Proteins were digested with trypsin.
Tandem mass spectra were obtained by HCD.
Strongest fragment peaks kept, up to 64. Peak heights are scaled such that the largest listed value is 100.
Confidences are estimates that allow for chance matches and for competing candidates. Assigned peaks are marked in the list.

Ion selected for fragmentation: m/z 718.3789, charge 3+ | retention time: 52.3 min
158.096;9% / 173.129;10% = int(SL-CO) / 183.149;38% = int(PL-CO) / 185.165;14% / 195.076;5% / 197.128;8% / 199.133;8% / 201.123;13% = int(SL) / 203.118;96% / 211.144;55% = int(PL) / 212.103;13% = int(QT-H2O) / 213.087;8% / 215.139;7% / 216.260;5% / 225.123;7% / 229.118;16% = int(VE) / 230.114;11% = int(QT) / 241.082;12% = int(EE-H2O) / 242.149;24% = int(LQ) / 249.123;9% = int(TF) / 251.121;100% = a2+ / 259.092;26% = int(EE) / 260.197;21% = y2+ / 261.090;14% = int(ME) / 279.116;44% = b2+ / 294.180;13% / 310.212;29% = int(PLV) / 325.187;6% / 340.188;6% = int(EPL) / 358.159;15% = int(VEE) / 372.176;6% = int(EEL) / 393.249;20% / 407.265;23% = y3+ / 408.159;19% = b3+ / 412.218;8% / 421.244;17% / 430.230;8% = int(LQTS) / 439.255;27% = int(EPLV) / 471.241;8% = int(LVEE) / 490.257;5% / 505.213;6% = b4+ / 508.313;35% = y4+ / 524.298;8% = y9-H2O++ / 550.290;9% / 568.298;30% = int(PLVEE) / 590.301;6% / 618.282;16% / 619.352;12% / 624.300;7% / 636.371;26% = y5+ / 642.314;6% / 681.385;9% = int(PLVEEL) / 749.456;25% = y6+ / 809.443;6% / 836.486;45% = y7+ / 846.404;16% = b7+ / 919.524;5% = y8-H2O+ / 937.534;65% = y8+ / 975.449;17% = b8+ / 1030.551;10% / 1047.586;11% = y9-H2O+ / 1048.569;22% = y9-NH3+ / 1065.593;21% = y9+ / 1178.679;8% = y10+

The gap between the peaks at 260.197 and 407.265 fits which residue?
The observed gap, 147.068, agrees with the residue mass of phenylalanine (F), 147.068.

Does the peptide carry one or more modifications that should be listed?
None.

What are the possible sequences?
1) FMEPLVEELQTSLQTFLK | 99%

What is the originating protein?
Platelet activating factor acetylhydrolase IB (EmuJ_000121000, A0A087VYY6), residues 200 to 217.

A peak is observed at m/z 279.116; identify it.
m/z 279.116 is b2+: the first 2 residues (FM), charge 1+.